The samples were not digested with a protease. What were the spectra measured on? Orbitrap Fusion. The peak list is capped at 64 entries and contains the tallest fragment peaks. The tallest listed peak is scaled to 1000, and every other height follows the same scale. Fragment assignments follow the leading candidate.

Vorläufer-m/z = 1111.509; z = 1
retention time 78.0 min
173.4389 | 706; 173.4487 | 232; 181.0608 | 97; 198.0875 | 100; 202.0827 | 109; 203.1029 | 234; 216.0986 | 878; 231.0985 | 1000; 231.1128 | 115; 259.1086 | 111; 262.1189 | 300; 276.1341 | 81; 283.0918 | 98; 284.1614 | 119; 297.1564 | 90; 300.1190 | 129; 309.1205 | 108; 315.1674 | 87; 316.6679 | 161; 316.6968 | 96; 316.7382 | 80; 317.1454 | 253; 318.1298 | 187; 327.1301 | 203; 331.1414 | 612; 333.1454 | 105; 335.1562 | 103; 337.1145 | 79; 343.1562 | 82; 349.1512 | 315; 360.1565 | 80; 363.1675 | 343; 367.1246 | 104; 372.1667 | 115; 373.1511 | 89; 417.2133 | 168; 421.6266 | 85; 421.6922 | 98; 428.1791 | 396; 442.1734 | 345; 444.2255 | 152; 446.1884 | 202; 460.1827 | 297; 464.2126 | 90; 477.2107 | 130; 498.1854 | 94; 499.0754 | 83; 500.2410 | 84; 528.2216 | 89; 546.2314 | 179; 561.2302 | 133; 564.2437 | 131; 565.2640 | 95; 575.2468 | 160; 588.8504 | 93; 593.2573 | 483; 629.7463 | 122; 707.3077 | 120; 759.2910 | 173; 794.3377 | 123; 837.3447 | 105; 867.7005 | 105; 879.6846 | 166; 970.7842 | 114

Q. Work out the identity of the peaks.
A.
231.0985  b2+ +TE
318.1298  b3+ +S
446.1884  b4+ +Q
593.2573  b5+ +F
707.3077  b6+ +N
794.3377  b7+ +S
428.1791  b4-H2O+
575.2468  b5-H2O+
203.1029  a2+
565.2640  a5+
297.1564  NSI-H2O internal
315.1674  NSI internal
331.1414  FNS-H2O internal
349.1512  FNS internal
363.1675  SQF internal
477.2107  SQFN internal

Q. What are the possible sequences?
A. TESQFNSIW
Match probability: 99%

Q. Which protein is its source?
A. E3 ubiquitin-protein ligase DZIP3 (DZIP3, Q86Y13), residues 522 to 530.

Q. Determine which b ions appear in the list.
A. b2, b3, b4, b5, b6 and b7.

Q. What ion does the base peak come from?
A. Ion: b2+. m/z: 231.0985. Corresponds to the first 2 residues (TE), charge 1+.